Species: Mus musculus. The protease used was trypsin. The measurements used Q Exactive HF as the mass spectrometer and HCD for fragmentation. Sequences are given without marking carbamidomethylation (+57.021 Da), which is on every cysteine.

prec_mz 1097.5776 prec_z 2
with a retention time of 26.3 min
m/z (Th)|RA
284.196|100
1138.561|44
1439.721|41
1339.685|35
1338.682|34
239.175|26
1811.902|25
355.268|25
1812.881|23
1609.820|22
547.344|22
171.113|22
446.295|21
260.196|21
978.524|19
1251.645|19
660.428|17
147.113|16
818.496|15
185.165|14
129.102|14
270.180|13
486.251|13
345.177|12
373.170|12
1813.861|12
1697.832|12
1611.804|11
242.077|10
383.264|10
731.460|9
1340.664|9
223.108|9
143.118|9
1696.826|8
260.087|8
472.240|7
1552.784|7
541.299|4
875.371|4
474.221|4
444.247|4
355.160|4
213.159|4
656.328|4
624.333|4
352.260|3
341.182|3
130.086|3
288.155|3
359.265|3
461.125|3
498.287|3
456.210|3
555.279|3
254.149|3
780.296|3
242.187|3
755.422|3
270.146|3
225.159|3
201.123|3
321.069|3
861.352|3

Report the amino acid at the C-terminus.
K, lysine.

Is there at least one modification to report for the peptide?
Yes. Modification list: deamidation on N5.

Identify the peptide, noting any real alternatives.
LGLVN(deam)SGLTSICCSALTSVLK
Confidence: fairly confident, 95%

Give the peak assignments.
129.102 y1-H2O; 130.086 y1-NH3; 143.118 a2; 147.113 y1; 171.113 b2; 185.165 internal-LV-CO; 201.123 internal-SI; 213.159 internal-LV; 242.077 internal-N(deam)SG-H2O; 242.187 y2-H2O; 260.087 internal-N(deam)SG; 260.196 y2; 270.146 internal-TSV-H2O; 270.180 internal-GLV; 284.196 b3; 288.155 internal-TSV; 321.069 internal-CC; 355.268 a4; 359.265 y3; 373.170 internal-N(deam)SGL; 383.264 b4; 446.295 y4; 498.287 b5; 547.344 y5; 624.333 b7-H2O; 660.428 y6; 731.460 y7; 755.422 b8; 818.496 y8; 978.524 y9; 1138.561 y10; 1251.645 y11; 1338.682 y12; 1339.685 y12 isotope; 1439.721 y13; 1552.784 y14; 1609.820 y15; 1811.902 y17

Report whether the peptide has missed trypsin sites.
Zero missed sites.

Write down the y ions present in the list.
y1, y2, y3, y4, y5, y6, y7, y8, y9, y10, y11, y12, y13, y14, y15 and y17.

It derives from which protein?
NACHT, LRR and PYD domains-containing protein 3 (Nlrp3, Q8R4B8), residues 886 to 906.

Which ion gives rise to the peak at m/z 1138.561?
The ion y10 accounts for m/z 1138.561: the last 10 residues (CCSALTSVLK), charge 1+.